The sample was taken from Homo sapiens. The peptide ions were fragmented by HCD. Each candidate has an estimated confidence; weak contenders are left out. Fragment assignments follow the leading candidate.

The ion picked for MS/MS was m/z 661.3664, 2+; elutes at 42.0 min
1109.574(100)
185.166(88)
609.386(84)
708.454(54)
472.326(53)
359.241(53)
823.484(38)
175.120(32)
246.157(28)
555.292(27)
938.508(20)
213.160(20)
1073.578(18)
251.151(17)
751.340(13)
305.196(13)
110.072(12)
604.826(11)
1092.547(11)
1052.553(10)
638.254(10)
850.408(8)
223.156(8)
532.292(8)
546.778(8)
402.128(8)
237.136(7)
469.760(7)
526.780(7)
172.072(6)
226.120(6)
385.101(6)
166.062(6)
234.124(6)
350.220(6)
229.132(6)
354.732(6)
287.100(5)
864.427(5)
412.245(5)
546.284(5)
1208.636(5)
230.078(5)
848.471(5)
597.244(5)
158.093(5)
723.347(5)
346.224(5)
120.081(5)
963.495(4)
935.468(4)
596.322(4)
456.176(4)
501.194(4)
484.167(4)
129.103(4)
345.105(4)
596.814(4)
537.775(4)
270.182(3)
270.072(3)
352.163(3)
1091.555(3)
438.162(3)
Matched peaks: 110.072 imm(H), 158.093 y1-NH3, 172.072 internal GN, 175.120 y1, 185.166 a2, 213.160 b2, 223.156 internal HI-CO, 229.132 y2-NH3, 230.078 internal ND, 237.136 internal VH, 246.157 y2, 251.151 internal HI, 270.182 b3, 287.100 internal GND, 345.105 internal NDD, 350.220 internal VHI, 352.163 internal DVH, 354.732 y6²⁺, 359.241 y3, 402.128 internal GNDD, 412.245 y7²⁺, 469.760 y8²⁺, 472.326 y4, 526.780 y9²⁺, 546.284 y10-H2O²⁺, 546.778 y10-NH3²⁺, 555.292 y10²⁺, 604.826 y11²⁺, 609.386 y5, 708.454 y6, 823.484 y7, 850.408 b8, 938.508 y8, 963.495 b9, 1052.553 y9, 1091.555 y10-H2O, 1092.547 y10-NH3, 1109.574 y10, 1208.636 y11
Interpretation: LVGNDDVHIIAR, 0.99
Modified residues: none; Elemental formula: C57H96N18O18; Backbone bonds with an ion: 11 of 11; Protein match: E3 ubiquitin-protein ligase HUWE1 (HUWE1, Q7Z6Z7); Taxon: Homo sapiens; Neutral mass: 1320.718 Da; Residues whose order the peaks leave open: none